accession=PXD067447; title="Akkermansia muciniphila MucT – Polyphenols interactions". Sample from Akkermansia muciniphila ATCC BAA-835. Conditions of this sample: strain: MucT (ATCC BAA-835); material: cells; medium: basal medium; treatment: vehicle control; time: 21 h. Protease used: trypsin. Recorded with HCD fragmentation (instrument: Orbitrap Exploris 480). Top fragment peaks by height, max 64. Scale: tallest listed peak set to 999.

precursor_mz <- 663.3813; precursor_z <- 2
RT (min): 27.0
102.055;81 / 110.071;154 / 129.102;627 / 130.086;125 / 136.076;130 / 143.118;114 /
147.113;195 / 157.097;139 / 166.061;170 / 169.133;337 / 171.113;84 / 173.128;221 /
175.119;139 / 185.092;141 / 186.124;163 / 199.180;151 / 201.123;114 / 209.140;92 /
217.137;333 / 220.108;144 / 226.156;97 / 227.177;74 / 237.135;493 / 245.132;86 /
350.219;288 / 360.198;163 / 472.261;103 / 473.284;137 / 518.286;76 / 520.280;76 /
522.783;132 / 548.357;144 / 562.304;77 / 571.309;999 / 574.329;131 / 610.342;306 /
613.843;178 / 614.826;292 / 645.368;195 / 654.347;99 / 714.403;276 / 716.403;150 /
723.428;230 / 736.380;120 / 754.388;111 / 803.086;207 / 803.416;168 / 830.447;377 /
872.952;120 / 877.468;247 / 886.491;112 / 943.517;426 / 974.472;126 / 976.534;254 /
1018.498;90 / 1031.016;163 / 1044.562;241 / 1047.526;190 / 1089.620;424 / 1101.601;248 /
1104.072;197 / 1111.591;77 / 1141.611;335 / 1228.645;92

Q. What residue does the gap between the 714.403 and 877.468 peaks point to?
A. Taking the difference yields 163.065, in agreement with tyrosine (Y), residue mass 163.063.

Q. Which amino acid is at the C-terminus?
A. K, that is, lysine.

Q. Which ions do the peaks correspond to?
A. 129.102 y1-H2O, 237.135 b2, 1089.620 y9, 350.219 b3, 714.403 y6, 976.534 y8, 877.468 y7, 147.113 y1, 613.843 y10^2, 110.071 H immonium, 136.076 Y immonium, 130.086 y1-NH3, 209.140 a2, 102.055 E immonium, 518.286 y4

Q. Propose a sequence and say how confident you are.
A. VHLVYPVEELK
Estimated probability: 90%

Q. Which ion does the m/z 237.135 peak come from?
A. Ion b2 is the peak at m/z 237.135: the first 2 residues (VH), charge 1+.

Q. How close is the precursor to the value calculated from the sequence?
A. The expected m/z is 663.3768, making the error +6.8 ppm.

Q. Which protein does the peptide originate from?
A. Putative lipoprotein (Amuc_2001, B2UP41), residues 287 to 297.

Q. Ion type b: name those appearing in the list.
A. b2 and b3.